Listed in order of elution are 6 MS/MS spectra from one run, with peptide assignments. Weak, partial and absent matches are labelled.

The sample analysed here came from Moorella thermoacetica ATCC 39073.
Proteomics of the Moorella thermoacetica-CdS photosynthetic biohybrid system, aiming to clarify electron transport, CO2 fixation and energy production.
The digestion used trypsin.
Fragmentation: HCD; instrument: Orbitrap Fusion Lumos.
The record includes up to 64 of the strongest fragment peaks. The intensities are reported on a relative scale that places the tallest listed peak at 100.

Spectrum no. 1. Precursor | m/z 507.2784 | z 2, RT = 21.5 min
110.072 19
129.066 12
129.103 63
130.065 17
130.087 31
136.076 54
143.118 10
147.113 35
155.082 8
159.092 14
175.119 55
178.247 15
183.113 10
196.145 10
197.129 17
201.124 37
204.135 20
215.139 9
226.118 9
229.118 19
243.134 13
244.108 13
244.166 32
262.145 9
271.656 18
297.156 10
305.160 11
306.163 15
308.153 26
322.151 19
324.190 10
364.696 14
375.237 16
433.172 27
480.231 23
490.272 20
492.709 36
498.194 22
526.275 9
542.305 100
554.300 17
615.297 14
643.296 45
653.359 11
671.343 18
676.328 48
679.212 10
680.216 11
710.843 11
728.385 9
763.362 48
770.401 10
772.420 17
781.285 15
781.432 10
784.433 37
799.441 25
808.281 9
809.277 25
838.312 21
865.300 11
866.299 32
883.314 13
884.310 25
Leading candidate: EVLEPQAAR with an M+1 precursor - 0.98
Modified residues: none; Monoisotopic mass: 1011.5349 Da; Intensity explained: 22%; Cleavages seen: 4 of 8; Neutral mass: 1012.542 Da (M+1 peak)
Interpreted peaks:
m/z 175.119: y1
m/z 542.305: y5
m/z 271.656: y5++
m/z 671.343: y6
m/z 784.433: y7
m/z 229.118: b2
m/z 324.190: b3-H2O
m/z 201.124: a2
m/z 297.156: internal-PQA

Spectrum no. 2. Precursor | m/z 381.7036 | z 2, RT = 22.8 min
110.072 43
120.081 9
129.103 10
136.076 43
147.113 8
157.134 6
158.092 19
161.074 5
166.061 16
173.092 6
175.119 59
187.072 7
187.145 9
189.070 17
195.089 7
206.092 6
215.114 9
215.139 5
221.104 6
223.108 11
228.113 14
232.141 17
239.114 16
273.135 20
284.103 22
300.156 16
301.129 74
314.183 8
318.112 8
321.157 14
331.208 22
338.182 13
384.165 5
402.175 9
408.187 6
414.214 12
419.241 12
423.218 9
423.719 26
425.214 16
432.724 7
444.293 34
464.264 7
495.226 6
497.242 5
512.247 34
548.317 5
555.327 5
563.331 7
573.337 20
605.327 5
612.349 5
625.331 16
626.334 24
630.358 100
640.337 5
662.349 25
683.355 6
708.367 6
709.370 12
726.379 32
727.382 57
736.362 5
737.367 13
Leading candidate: MGELVGR with an M+1 precursor - 0.99
Modified residues: none; Monoisotopic mass: 760.3902 Da; Intensity explained: 32%; Cleavages seen: 6 of 6; Neutral mass: 761.393 Da (M+1 peak)
Interpreted peaks:
m/z 175.119: y1
m/z 232.141: y2
m/z 331.208: y3
m/z 444.293: y4
m/z 573.337: y5
m/z 630.358: y6
m/z 189.070: b2
m/z 318.112: b3
m/z 158.092: y1-NH3
m/z 215.114: y2-NH3
m/z 314.183: y3-NH3
m/z 555.327: y5-H2O
m/z 612.349: y6-H2O
m/z 161.074: a2
m/z 300.156: internal-GEL

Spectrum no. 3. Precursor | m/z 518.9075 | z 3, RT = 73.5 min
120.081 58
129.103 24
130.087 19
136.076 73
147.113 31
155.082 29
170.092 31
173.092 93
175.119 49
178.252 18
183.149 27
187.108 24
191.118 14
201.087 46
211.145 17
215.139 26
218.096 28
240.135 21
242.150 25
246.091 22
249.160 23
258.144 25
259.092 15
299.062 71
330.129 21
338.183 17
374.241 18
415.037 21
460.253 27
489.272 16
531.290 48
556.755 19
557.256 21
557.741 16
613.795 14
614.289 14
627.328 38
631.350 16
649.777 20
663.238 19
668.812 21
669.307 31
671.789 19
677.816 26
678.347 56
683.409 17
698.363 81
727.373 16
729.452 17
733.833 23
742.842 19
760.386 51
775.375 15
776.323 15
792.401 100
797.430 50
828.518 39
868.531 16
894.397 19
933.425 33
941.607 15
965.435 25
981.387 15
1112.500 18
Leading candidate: AEEIFAGYYDVQK and a sodium ion in place of a proton (+21.982 Da), position not fixed by the fragments - 0.90
Neutral mass: 1553.701 Da
Interpreted peaks:
m/z 147.113: y1
m/z 374.241: y3
m/z 894.397: y7
m/z 965.435: y8
m/z 1112.500: y9
m/z 556.755: y9++
m/z 677.816: y11++
m/z 201.087: b2
m/z 330.129: b3
m/z 129.103: y1-H2O
m/z 130.087: y1-NH3
m/z 258.144: y2-NH3
m/z 668.812: y11-H2O++
m/z 669.307: y11-NH3++
m/z 733.833: y12-NH3++
m/z 173.092: a2
m/z 120.081: imm. F
m/z 136.076: imm. Y
m/z 557.256: y9++ isotope

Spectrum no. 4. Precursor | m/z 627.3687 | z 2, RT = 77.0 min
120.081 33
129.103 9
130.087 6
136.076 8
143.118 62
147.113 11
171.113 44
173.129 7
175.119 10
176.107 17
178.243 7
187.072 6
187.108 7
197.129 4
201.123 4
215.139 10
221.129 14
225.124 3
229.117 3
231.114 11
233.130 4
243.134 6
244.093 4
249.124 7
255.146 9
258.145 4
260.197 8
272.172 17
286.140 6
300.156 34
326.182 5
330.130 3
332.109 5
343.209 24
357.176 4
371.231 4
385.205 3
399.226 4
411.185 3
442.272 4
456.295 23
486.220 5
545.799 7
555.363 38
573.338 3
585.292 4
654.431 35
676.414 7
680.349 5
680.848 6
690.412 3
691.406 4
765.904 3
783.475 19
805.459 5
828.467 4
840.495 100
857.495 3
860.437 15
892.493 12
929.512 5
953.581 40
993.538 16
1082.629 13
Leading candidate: GLELGEVVIAPR with an M+1 precursor - 0.99
Modified residues: none; Monoisotopic mass: 1251.7187 Da; Intensity explained: 64%; Cleavages seen: 10 of 11; Neutral mass: 1252.723 Da (M+1 peak)
Interpreted peaks:
m/z 175.119: y1
m/z 272.172: y2
m/z 343.209: y3
m/z 456.295: y4
m/z 555.363: y5
m/z 654.431: y6
m/z 783.475: y7
m/z 840.495: y8
m/z 953.581: y9
m/z 1082.629: y10
m/z 171.113: b2
m/z 300.156: b3
m/z 255.146: y2-NH3
m/z 326.182: y3-NH3
m/z 143.118: a2
m/z 187.072: internal-GE
m/z 201.123: internal-EV-CO
m/z 215.139: internal-LE-CO
m/z 225.124: internal-LE-H2O
m/z 229.117: internal-EV
m/z 243.134: internal-LE
m/z 286.140: internal-GEV
m/z 399.226: internal-LGEV

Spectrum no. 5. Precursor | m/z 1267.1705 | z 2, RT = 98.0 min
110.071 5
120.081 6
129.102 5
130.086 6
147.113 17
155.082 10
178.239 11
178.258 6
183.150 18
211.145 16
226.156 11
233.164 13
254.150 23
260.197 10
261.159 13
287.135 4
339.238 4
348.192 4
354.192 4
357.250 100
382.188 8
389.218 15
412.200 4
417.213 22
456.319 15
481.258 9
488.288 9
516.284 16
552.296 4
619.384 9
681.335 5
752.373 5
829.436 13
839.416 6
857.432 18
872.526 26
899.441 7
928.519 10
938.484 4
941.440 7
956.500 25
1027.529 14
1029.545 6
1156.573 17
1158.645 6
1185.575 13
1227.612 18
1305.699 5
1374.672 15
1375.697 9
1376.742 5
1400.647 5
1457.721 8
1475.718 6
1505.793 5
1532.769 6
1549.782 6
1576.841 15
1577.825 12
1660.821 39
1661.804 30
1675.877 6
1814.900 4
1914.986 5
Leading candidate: FLSQPFHVAEAFTGQPGVYVPLK with an M+1 precursor - 0.99
Modified residues: none; Monoisotopic mass: 2531.3213 Da; Intensity explained: 78%; Cleavages seen: 17 of 22; Neutral mass: 2532.326 Da (M+1 peak)
Interpreted peaks:
m/z 147.113: y1
m/z 260.197: y2
m/z 357.250: y3
m/z 456.319: y4
m/z 619.384: y5
m/z 872.526: y8
m/z 1158.645: y11
m/z 1305.699: y12
m/z 1376.742: y13
m/z 1505.793: y14
m/z 1576.841: y15
m/z 1675.877: y16
m/z 261.159: b2
m/z 348.192: b3
m/z 857.432: b7
m/z 956.500: b8
m/z 1027.529: b9
m/z 1156.573: b10
m/z 1227.612: b11
m/z 1374.672: b12
m/z 1475.718: b13
m/z 1532.769: b14
m/z 1660.821: b15
m/z 1814.900: b17
m/z 129.102: y1-H2O
m/z 130.086: y1-NH3
m/z 339.238: y3-H2O
m/z 829.436: y16-H2O++
m/z 839.416: b7-H2O
m/z 938.484: b8-H2O
m/z 1457.721: b13-H2O
m/z 899.441: b17-NH3++
m/z 233.164: a2
m/z 155.082: internal-PG
m/z 183.150: internal-PL-CO
m/z 211.145: internal-PL
m/z 254.150: internal-PGV
m/z 287.135: internal-TGQ
m/z 382.188: internal-PFH
m/z 417.213: internal-PGVY
m/z 481.258: internal-PFHV
m/z 516.284: internal-PGVYV
m/z 552.296: internal-PFHVA
m/z 681.335: internal-PFHVAE
m/z 110.071: imm. H
m/z 120.081: imm. F

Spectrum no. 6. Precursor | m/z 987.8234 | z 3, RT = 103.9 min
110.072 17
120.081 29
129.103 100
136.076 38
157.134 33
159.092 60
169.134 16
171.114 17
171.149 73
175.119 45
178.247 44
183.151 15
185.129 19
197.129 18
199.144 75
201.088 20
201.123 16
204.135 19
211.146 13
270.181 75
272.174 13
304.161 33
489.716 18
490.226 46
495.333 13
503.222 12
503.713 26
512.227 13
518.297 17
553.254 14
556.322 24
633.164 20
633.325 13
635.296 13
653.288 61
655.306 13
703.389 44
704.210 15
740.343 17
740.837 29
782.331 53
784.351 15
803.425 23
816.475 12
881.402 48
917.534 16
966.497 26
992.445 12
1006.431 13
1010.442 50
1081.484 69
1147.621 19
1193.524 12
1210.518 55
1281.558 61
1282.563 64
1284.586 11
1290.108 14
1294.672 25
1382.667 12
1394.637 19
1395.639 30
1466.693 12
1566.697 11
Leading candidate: VVAIGDGGGDVTFTVQENTLYGLDNTVGK, carrying a sodium ion in place of a proton (+21.982 Da) at an undetermined site - 0.40
Neutral mass: 2960.448 Da
Interpreted peaks:
m/z 204.135: y2
m/z 518.297: y5
m/z 633.325: y6
m/z 803.425: y8
m/z 966.497: y9
m/z 1294.672: y12
m/z 1290.108: y25++
m/z 199.144: b2
m/z 270.181: b3
m/z 129.103: y1-H2O
m/z 171.149: a2
m/z 120.081: imm. F
m/z 136.076: imm. Y